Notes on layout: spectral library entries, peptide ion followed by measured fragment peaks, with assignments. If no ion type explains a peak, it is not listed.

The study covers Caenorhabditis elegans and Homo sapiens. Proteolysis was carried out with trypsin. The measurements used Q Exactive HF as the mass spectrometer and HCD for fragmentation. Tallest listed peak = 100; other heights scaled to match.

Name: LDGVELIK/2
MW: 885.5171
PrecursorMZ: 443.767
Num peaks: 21
72.081 21 imm(V)
84.082 4 imm(K-17)
86.097 100 imm(L/I)
129.102 9 y(1)-18
130.086 7 y(1)-17
147.113 16 y(1)
157.097 4 internal GV
201.123 14 a(2)
229.118 9 b(2)
243.135 3 internal EL
260.197 12 y(2)
272.125 4 internal DGV
286.139 11 b(3)
373.281 5 y(3)
399.227 6 internal GVEL
401.166 7 internal DGVE
486.258 3 a(5)
502.327 3 y(4)
514.250 6 b(5)
658.415 10 y(6)
773.442 11 y(7)
ID confidence: confident, 99%

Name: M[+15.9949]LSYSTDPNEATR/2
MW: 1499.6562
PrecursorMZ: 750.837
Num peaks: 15
136.076 18 imm(Y)
175.120 22 y(1)
197.129 14 b(2)-64
212.104 6 internal PN
233.132 76 a(2)
261.127 53 b(2)
284.163 6 b(3)-64
330.149 15 b(3)-18
347.206 7 y(3)
348.159 18 b(3)
687.343 100 y(6)
903.415 11 y(8)
990.451 28 y(9)
1153.512 25 y(10)
1240.543 37 y(11)
ID confidence: confident, 99%